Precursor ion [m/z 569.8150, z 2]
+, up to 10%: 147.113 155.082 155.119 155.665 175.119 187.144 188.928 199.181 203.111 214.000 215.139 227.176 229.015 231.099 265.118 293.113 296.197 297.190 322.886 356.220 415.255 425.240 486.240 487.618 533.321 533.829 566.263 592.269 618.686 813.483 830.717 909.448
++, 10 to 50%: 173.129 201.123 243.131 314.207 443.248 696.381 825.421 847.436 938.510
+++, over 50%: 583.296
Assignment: SLLEIPSSHR
Estimated confidence: confident
Could also be: nothing close
Mods: none
Matched intensity: 73%
Backbone bonds with an ion: 6 of 9
Ion assignments:
y1	175.119
y4	486.240
y5	583.296
y6	696.381
y7	825.421
y8	938.510
b2	201.123
b3	314.207
b4	443.248
y5-NH3	566.263
b3-H2O	296.197
b4-H2O	425.240
a2	173.129
a4	415.255
int. LL-CO	199.181
int. LL	227.176
int. LLE	356.220

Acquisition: The sample was taken from Arabidopsis thaliana. Conditions of this sample: strain: PSB-D; material: cell suspension culture. The proteins had been digested by trypsin. Measurements were performed with Q Exactive as the instrument.